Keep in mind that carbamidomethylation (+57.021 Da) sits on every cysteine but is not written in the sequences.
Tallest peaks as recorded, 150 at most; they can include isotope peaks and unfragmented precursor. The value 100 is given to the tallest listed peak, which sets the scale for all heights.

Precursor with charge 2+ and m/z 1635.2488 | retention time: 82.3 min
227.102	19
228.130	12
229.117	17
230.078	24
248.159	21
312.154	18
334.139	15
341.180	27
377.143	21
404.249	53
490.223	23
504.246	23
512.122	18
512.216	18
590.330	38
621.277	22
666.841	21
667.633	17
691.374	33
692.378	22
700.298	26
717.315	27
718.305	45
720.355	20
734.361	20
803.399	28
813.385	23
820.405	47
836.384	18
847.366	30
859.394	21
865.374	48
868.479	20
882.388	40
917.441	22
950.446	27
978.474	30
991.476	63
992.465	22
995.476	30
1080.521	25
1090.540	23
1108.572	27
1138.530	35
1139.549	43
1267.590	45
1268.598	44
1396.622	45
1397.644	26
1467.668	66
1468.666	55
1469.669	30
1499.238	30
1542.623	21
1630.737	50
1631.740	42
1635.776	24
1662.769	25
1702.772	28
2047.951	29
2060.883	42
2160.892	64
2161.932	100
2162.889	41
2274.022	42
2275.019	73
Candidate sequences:
1. SGTIFDNFLITNDEAYAEEFGNETWGVTK as its M+1 isotope | favoured, 65%
2. SGTIFDNFLITN(deam)DEAYAEEFGNETWGVTK | outside chance, 20%
Organism: Homo sapiens; Neutral mass: 3268.483 Da (M+1 peak)
Ion assignments (top candidate): {"248.159": "y2", "404.249": "y4", "590.330": "y5", "691.374": "y6", "820.405": "y7", "991.476": "y9", "1138.530": "y10", "1267.590": "y11", "1396.622": "y12", "1467.668": "y13", "1630.737": "y14", "2160.892": "y19", "2274.022": "y20", "621.277": "b6", "882.388": "b8", "995.476": "b9", "1108.572": "b10", "803.399": "y7-NH3", "917.441": "y8-NH3", "341.180": "b4-H2O", "717.315": "b7-H2O", "718.305": "b7-NH3", "865.374": "b8-NH3", "978.474": "b9-NH3", "1090.540": "b10-H2O", "230.078": "internal-DN", "334.139": "internal-EFG", "377.143": "internal-FDN", "490.223": "internal-IFDN", "692.378": "y6 iso1", "1268.598": "y11 iso1", "1468.666": "y13 iso1", "1469.669": "y13 iso2", "1631.740": "y14 iso1", "2275.019": "y20 iso1"}

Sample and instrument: Material from Homo sapiens was analysed. Recorded for this sample: material: saliva. Digestion of the proteins employed trypsin. Spectra from Q Exactive, fragmentation method HCD.